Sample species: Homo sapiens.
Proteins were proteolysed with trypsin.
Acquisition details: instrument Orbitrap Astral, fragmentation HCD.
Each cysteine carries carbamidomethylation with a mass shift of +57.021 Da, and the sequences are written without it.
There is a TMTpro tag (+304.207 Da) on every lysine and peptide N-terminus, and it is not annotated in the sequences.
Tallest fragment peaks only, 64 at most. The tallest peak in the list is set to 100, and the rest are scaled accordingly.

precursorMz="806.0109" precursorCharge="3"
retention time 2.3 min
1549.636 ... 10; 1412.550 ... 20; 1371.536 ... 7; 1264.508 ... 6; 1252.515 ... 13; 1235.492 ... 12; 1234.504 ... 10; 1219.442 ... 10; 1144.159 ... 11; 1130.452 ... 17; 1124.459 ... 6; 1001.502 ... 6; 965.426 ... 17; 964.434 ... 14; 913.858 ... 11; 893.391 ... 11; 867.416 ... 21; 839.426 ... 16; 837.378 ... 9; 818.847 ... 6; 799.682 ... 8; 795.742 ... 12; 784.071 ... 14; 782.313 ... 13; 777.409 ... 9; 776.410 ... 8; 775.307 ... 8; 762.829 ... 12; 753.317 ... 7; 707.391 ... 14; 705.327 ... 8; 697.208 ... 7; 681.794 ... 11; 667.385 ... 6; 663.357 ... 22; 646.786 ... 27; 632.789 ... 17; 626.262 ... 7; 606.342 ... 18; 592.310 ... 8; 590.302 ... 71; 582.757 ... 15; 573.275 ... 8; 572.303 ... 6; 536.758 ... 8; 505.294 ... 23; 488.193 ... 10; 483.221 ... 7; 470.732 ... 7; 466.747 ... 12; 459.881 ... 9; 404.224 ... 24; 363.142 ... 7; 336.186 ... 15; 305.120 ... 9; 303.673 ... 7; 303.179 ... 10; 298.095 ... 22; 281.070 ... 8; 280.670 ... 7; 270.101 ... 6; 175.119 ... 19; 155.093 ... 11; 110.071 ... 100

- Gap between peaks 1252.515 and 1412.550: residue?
  The distance between the peaks is 160.035, which fits the residue mass of cysteine (C) with carbamidomethylation, 160.031.

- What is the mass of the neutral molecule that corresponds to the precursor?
  That works out to 2415.011 Da: (m/z − 1.00728) × 3.

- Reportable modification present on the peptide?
  No reportable modification.

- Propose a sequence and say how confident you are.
  AETTCHCQCAGMDWTGAR
Chance of being right: 99%
Runners-up: none

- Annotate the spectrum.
  110.071: immonium H | 590.302: y5+ | 646.786: b8++ | 404.224: y4+ | 505.294: b2+ | 298.095: int CH | 867.416: b5+ | 1412.550: y12+ | 175.119: y1+ | 606.342: b3+ | 839.426: a5+ | 582.757: b7++ | 964.434: y9+ | 707.391: b4+ | 1252.515: y11+ | 782.313: b11-NH3++ | 1235.492: y11-NH3+ | 913.858: b13++ | 893.391: y8+ | 303.179: y3+ | 1234.504: y11-H2O+ | 573.275: y5-NH3+ | 705.327: y6+ | 775.307: y13++ | 753.317: b10-H2O++ | 270.101: int CH-CO | 1124.459: y10+

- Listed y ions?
  y1, y3, y4, y5, y6, y8, y9, y10, y11, y12 and y13.

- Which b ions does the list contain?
  b2, b3, b4, b5, b7, b8 and b13.